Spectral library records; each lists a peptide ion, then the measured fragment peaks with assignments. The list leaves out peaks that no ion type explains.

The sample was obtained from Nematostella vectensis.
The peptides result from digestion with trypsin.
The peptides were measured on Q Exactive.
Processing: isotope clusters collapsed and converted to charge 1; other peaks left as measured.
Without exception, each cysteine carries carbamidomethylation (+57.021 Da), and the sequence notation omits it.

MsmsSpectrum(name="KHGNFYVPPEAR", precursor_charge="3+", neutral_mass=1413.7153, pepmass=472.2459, mz_values=[110.07, 120.08, 136.08, 172.07, 175.12, 195.09, 236.63, 246.16, 266.16, 319.14, 375.20, 552.28, 567.27, 569.30, 584.29, 668.37, 719.36, 730.33, 747.36, 818.43, 846.42], intensity_values=[35, 94, 196, 11, 72, 26, 39, 139, 20, 24, 17, 25, 10, 1000, 34, 70, 314, 33, 165, 86, 49], ann=["imm H", "imm F", "imm Y", "int GN", "y1", "int HG", "y4 2+", "y2", "b2", "int GNF", "y3", "y5-NH3", "b5-NH3", "y5", "b5", "y6", "a6", "b6-NH3", "b6", "a7", "b7"])
Estimated confidence: confident, 99%

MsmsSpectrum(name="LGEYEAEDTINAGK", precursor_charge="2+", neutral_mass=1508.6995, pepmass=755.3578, mz_values=[171.11, 204.13, 275.17, 300.16, 389.21, 502.30, 718.37, 746.36, 847.41, 918.45, 1029.48], intensity_values=[663, 251, 279, 727, 631, 210, 578, 218, 861, 1000, 200], ann=["b2", "y2", "y3", "b3", "y4", "y5", "y7", "precursor-H2O 2+", "y8", "y9", "y10-H2O"])
Estimated confidence: confident, 99%

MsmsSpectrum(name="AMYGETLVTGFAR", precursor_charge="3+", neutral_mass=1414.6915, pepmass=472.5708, mz_values=[102.06, 104.05, 120.08, 136.08, 158.09, 159.08, 175.09, 175.12, 187.07, 187.14, 201.12, 203.08, 203.10, 213.09, 215.14, 221.09, 229.13, 231.10, 246.16, 270.11, 276.15, 288.12, 306.15, 350.13, 393.22, 450.25, 551.29, 632.35, 635.25, 650.36, 653.26, 763.45, 1032.55, 1050.55], intensity_values=[18, 27, 209, 238, 23, 48, 251, 180, 20, 19, 54, 82, 28, 21, 24, 90, 27, 30, 60, 57, 27, 25, 25, 58, 92, 448, 1000, 60, 79, 363, 26, 59, 20, 21], ann=["imm E", "imm M", "imm F", "imm Y", "y1-NH3", "int TG", "a2", "y1", "int GE", "int TL-CO", "int VT", "b2", "int ET-CO", "int ET-H2O", "int TL", "int YG", "y2-NH3", "int ET", "y2", "int GET-H2O", "y5 2+", "int GET", "int TGF", "int YGE", "y3", "y4", "y5", "y6-H2O", "b6-H2O", "y6", "b6", "y7", "y10-H2O", "y10"])
Estimated confidence: confident, 99%

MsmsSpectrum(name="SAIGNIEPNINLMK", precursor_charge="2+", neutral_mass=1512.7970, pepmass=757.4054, mz_values=[129.10, 130.09, 131.08, 147.11, 157.13, 159.08, 171.11, 172.07, 185.13, 200.14, 212.10, 228.13, 254.15, 272.16, 278.15, 285.16, 311.17, 325.19, 329.18, 357.18, 391.24, 414.20, 426.20, 439.23, 443.22, 505.28, 539.28, 552.31, 556.31, 618.36, 668.33, 732.41, 812.43, 829.46, 940.49, 958.50, 1071.58, 1185.62, 1225.63, 1242.65], intensity_values=[67, 36, 81, 72, 48, 154, 27, 94, 34, 74, 55, 61, 38, 81, 50, 198, 27, 51, 44, 26, 32, 35, 279, 56, 72, 188, 104, 81, 72, 27, 25, 31, 46, 1000, 216, 542, 210, 93, 42, 383], ann=["y1-H2O", "y1-NH3", "a2", "y1", "int AI-CO", "b2", "int IG", "int GN", "int AI", "int NI-CO", "int PN", "int NI", "b3-H2O", "b3", "y2", "int IGN", "b4-H2O", "int PNI", "b4", "int NIE", "y3", "int GNIE", "b5-NH3", "int PNIN", "b5", "y4", "b6-NH3", "int PNINL", "b6", "y5", "b7-NH3", "y6", "y7-NH3", "y7", "y8-H2O", "y8", "y9", "y10", "y11-NH3", "y11"])
Estimated confidence: confident, 99%

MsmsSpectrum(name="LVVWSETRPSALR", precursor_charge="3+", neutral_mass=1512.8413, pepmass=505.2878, mz_values=[159.08, 159.09, 175.12, 185.16, 213.16, 246.12, 258.16, 274.12, 286.15, 465.26, 543.32, 592.81, 800.48, 999.52, 1016.55, 1185.60, 1202.63, 1283.68, 1301.70, 1400.76], intensity_values=[80, 52, 65, 298, 154, 46, 19, 56, 17, 15, 35, 15, 93, 39, 250, 17, 480, 30, 1000, 148], ann=["int SA", "imm W", "y1", "a2", "b2", "int WS-CO", "int VW-CO", "int WS", "int VW", "y8 2+", "y5", "y10-H2O 2+", "y7", "y9-NH3", "y9", "y10-NH3", "y10", "y11-H2O", "y11", "y12"])
Estimated confidence: confident, 99%